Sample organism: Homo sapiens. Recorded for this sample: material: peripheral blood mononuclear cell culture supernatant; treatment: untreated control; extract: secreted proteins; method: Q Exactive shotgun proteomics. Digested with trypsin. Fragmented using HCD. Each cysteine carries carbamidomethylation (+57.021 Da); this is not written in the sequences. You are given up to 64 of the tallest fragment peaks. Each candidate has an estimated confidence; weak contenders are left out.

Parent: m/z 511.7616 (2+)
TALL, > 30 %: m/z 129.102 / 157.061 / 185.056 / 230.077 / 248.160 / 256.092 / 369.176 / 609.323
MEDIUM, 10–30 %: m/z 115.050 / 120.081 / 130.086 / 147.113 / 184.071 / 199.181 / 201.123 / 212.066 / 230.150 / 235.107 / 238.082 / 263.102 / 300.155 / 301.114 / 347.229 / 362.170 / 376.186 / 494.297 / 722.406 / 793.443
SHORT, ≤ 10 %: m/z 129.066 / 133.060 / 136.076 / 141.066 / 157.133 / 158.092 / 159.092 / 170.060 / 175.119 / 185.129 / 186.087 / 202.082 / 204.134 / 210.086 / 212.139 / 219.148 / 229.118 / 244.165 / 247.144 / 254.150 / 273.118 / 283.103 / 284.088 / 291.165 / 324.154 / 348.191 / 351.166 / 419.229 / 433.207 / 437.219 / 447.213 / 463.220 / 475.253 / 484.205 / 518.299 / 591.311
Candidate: NN[Deamidated]ALDFVTK [low, 50%] / N[Deamidated]NALDFVTK [low, 50%]
The site of the modification is ambiguous.
Source protein: Apolipoprotein B-100 (APOB, P04114) | Position in protein: 3213-3221 | Organism: Homo sapiens | Observed mass: 1021.509 Da
Peak identities for the first candidate:
- imm F, 120.081
- y1-H2O, 129.102
- y1-NH3, 130.086
- y1, 147.113
- internal AL-CO, 157.133
- internal AL, 185.129
- internal VT, 201.123
- a2, 202.082
- b2-H2O, 212.066
- internal FV-CO, 219.148
- internal LD, 229.118
- b2, 230.077
- y2-H2O, 230.150
- internal DF-CO, 235.107
- internal FV, 247.144
- y2, 248.160
- internal DF, 263.102
- a3, 273.118
- b3-H2O, 283.103
- b3-NH3, 284.088
- internal N[Deamidated]AL, 300.155
- b3, 301.114
- y3, 347.229
- internal FVT, 348.191
- internal DFV, 362.170
- internal LDF, 376.186
- internal DFVT, 463.220
- internal LDFV, 475.253
- y4, 494.297
- y5-H2O, 591.311
- y5, 609.323
- y6, 722.406
- y7, 793.443